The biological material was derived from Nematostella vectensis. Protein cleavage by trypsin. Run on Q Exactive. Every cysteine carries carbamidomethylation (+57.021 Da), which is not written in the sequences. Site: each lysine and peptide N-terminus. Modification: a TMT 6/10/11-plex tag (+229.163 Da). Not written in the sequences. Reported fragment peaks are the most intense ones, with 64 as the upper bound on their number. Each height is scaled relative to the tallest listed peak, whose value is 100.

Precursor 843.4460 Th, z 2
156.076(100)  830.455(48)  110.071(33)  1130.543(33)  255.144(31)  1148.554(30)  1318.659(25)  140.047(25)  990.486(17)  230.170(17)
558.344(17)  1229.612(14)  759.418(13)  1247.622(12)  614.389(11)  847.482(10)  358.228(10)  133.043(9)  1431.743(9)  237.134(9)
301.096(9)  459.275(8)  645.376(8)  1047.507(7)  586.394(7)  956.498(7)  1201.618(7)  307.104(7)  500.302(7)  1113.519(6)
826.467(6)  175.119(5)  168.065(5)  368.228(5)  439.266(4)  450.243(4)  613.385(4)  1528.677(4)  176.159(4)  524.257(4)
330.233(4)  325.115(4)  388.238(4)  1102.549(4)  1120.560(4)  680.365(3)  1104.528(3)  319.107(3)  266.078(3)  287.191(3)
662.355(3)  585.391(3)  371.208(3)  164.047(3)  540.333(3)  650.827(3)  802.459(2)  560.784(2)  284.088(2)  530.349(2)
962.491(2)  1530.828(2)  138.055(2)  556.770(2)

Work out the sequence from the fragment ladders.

The precursor appears at m/z 843.4460 with charge 2+; its neutral mass is 1684.877 Da.

The y ladder begins at 19.018 (water plus a proton) and is read from the C-terminus:
y1 156.076: +137.058 = H
y2 255.144: +99.068 = V
y3 368.228: +113.084 = L/I
y4 439.266: +71.038 = A
MH+ - last y ion: 1246.62 = a gap (residues unknown)

b series read N-terminus first; origin at a proton (1.007):
b1 358.228: +357.221 = Q with the terminal +229.16
b2 459.275: +101.047 = T
b3 558.344: +99.069 = V
b4 645.376: +87.032 = S
b5 759.418: +114.042 = N
b6 830.455: +71.037 = A
b7 990.486: +160.031 = C(+57.02)
b8 1047.507: +57.021 = G
b9 1148.554: +101.047 = T
b10 1247.622: +99.068 = V
b11 1318.659: +71.037 = A
b12 1431.743: +113.084 = L/I
From the last b ion up to MH+ less water: 236.13 = maybe H + V; order not shown

Record: peptide QTVSNACGTVAIVH, matched; mass 1684.877 Da, calculated. The mass differences alone cannot distinguish L from I.

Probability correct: 0.99
Fragment annotation: [(110.071, "immonium H"), (133.043, "immonium C(cam)"), (156.076, "y1"), (230.170, "intact tag"), (237.134, "y2-H2O"), (255.144, "y2"), (301.096, "internal CGT-H2O"), (319.107, "internal CGT"), (330.233, "a1"), (358.228, "b1"), (368.228, "y3"), (439.266, "y4"), (459.275, "b2"), (530.349, "a3"), (540.333, "b3-H2O"), (558.344, "b3"), (645.376, "b4"), (759.418, "b5"), (802.459, "a6"), (830.455, "b6"), (962.491, "a7"), (990.486, "b7"), (1047.507, "b8"), (1120.560, "a9"), (1130.543, "b9-H2O"), (1148.554, "b9"), (1229.612, "b10-H2O"), (1247.622, "b10"), (1318.659, "b11"), (1431.743, "b12")]